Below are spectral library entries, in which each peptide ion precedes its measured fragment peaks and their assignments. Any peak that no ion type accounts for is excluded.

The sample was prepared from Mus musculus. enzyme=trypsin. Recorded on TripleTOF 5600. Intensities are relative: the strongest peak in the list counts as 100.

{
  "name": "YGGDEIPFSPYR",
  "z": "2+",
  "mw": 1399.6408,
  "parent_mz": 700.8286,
  "peak_mz": [136.076,221.093,261.122,278.112,332.162,359.118,393.141,418.210,435.237,504.178,505.246,522.186,522.265,607.268,635.263,669.335,691.828,748.372,749.362,766.388,861.451,879.461,966.430,1008.503,1105.531,1123.553,1237.567],
  "intensity": [8,4,2,2,2,4,11,6,6,3,2,8,6,10,17,3,2,3,6,100,1,8,2,8,1,3,6],
  "assignment": ["imm. Y","b2","internal PY","b3","internal PFS","internal GGDE","b4","y3-NH3","y3","b5-H2O","y4-NH3","b5","y4","a6","b6","y5","prec-H2O++","y6-H2O","y6-NH3","y6","y7-H2O","y7","b9","y8","y9-H2O","y9","y11"]
}
Conf.: confident, 99%